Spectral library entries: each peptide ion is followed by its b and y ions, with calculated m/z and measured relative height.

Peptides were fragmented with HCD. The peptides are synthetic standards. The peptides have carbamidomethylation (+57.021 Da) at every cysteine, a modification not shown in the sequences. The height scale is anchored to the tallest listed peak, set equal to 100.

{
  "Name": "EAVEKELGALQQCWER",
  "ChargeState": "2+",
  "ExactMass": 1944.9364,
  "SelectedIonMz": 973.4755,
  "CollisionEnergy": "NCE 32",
  "peaks": [[175.119, 18, "y1+"], [201.087, 44, "b2+"], [300.155, 23, "b3+"], [304.162, 6, "y2+"], [429.198, 12, "b4+"], [490.241, 9, "y3+"], [557.293, 9, "b5+"], [650.271, 14, "y4+"], [686.336, 30, "b6+"], [759.380, 20, "y12++"], [778.330, 18, "y5+"], [799.420, 11, "b7+"], [823.901, 11, "y13++"], [856.441, 4, "b8+"], [873.436, 6, "y14++"], [906.389, 29, "y6+"], [908.954, 3, "y15++"], [927.478, 3, "b9+"], [1019.473, 32, "y7+"], [1040.562, 2, "b10+"], [1090.510, 25, "y8+"], [1147.531, 100, "y9+"], [1168.621, 1, "b11+"], [1260.615, 68, "y10+"], [1389.658, 60, "y11+"], [1517.753, 17, "y12+"], [1646.796, 9, "y13+"], [1745.864, 2, "y14+"]]
}

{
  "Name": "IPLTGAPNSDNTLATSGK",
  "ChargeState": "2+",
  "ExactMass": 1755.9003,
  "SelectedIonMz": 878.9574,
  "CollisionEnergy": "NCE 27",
  "peaks": [[147.113, 8, "y1+"], [204.134, 7, "y2+"], [211.144, 25, "b2+"], [291.166, 10, "y3+"], [324.228, 12, "b3+"], [392.214, 14, "y4+"], [425.276, 14, "b4+"], [463.251, 13, "y5+"], [482.297, 8, "b5+"], [553.334, 42, "b6+"], [576.335, 5, "y6+"], [602.794, 21, "y12++"], [638.312, 5, "y13++"], [717.347, 8, "y15++"], [773.889, 4, "y16++"], [791.426, 7, "y8+"], [822.415, 48, "y17++"], [906.453, 3, "y9+"], [993.485, 5, "y10+"], [1107.528, 4, "y11+"], [1181.580, 5, "b12+"], [1204.580, 100, "y12+"], [1275.618, 13, "y13+"], [1332.639, 28, "y14+"], [1433.687, 22, "y15+"], [1546.771, 7, "y16+"]]
}

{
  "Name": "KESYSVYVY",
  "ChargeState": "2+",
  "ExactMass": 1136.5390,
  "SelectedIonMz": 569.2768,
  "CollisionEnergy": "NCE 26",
  "peaks": [[182.081, 67, "y1+"], [258.145, 1, "b2+"], [281.150, 25, "y2+"], [345.177, 1, "b3+"], [347.674, 1, "b6++"], [429.206, 10, "b7++"], [444.213, 3, "y3+"], [478.740, 2, "b8++"], [508.240, 2, "b4+"], [595.272, 2, "b5+"], [694.341, 52, "b6+"], [857.404, 100, "b7+"], [956.472, 63, "b8+"]]
}

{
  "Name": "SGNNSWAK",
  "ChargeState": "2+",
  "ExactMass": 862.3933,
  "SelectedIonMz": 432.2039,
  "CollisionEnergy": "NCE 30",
  "peaks": [[145.061, 83, "b2+"], [147.113, 100, "y1+"], [218.150, 63, "y2+"], [259.104, 15, "b3+"], [373.147, 9, "b4+"], [404.229, 44, "y3+"], [460.179, 2, "b5+"], [491.261, 56, "y4+"], [605.304, 61, "y5+"], [719.347, 60, "y6+"], [776.369, 51, "y7+"]]
}

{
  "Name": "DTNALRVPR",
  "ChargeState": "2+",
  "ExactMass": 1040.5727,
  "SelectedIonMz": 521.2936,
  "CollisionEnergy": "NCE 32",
  "peaks": [[175.119, 8, "y1+"], [217.082, 6, "b2+"], [264.174, 1, "y4++"], [272.172, 9, "y2+"], [320.716, 1, "y5++"], [331.125, 5, "b3+"], [336.177, 1, "b6++"], [356.235, 3, "y6++"], [371.240, 7, "y3+"], [402.162, 7, "b4+"], [413.256, 3, "y7++"], [463.780, 100, "y8++"], [515.246, 1, "b5+"], [527.341, 1, "y4+"], [640.425, 1, "y5+"], [671.347, 6, "b6+"], [711.462, 1, "y6+"], [770.416, 6, "b7+"], [867.468, 3, "b8+"]]
}

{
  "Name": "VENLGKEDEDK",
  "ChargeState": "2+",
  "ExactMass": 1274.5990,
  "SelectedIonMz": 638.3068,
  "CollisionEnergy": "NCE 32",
  "peaks": [[147.113, 25, "y1+"], [229.118, 55, "b2+"], [262.140, 28, "y2+"], [343.161, 48, "b3+"], [391.182, 16, "y3+"], [456.245, 6, "b4+"], [506.209, 10, "y4+"], [524.251, 59, "y9++"], [565.254, 8, "b10++"], [588.773, 53, "y10++"], [635.252, 12, "y5+"], [763.347, 15, "y6+"], [770.404, 10, "b7+"], [820.368, 100, "y7+"], [885.431, 15, "b8+"], [933.452, 20, "y8+"], [1014.474, 8, "b9+"], [1047.495, 50, "y9+"], [1129.501, 9, "b10+"], [1176.538, 9, "y10+"]]
}

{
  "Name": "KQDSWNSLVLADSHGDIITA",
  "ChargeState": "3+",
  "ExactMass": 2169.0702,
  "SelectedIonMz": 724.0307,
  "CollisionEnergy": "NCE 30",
  "peaks": [[191.103, 100, "y2+"], [257.161, 3, "b2+"], [304.187, 7, "y3+"], [372.188, 7, "b3+"], [423.691, 9, "b7++"], [459.220, 4, "b4+"], [480.233, 3, "b8++"], [529.767, 4, "b9++"], [586.309, 5, "b10++"], [606.317, 4, "y12++"], [645.299, 5, "b5+"], [706.375, 13, "y14++"], [759.342, 3, "b6+"], [791.386, 7, "b14++"], [846.374, 9, "b7+"], [856.436, 4, "y16++"], [877.411, 74, "b16++"], [933.953, 71, "b17++"], [959.458, 18, "b8+"], [990.495, 33, "b18++"], [999.474, 7, "y10+"], [1058.526, 16, "b9+"], [1171.611, 4, "b10+"], [1242.648, 4, "b11+"]]
}